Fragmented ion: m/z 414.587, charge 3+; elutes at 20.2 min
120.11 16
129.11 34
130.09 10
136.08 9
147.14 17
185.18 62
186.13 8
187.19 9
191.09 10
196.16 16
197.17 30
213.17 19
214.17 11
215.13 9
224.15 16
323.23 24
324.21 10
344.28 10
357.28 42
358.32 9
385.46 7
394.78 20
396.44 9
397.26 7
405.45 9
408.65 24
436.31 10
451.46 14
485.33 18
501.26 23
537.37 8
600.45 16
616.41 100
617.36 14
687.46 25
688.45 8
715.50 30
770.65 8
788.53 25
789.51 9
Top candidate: QIVLTSN(+0.98)KPLK [confident]
Mods: deamidation on N7 | Formula: C56H100N14O17 | Monoisotopic mass: 1240.7391 Da | Bonds covered: 7 of 10 | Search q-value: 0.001 | Source protein: SLH domain-containing protein (Ccel_3398, B8I1Q1) | Residues: 437-447
Labelled peaks: y3+ = 357.28, y1-H2O+ = 129.11, y7+ = 788.53, y6+ = 687.46, b3-H2O+ = 323.23, parent-H2O+++ = 408.65, y7++ = 394.78, y4+ = 485.33, y1+ = 147.14, b2-H2O+ = 224.15, y5+ = 600.45, y8++ = 451.46, b4-H2O+ = 436.31, y6++ = 344.28, y7+ iso1 = 789.51, y3+ iso1 = 358.32, y6+ iso1 = 688.45, b5-H2O+ = 537.37

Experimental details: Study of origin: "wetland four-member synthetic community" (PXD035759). Sample details: organism: Ruminiclostridium cellulolyticum + Desulfovibrio vulgaris + Methanospirillum hungatei + Methanosaeta concilii; strain: H10 + Hildenborough + JF-1 + GP6; material: cells (quad-culture cell pellet); medium: modified VM medium with 10 g/L cellulose. The enzyme used for digestion was trypsin. How were the spectra acquired? On LTQ Orbitrap Elite, using HCD. Expect fragment mass errors of up to 0.5 m/z.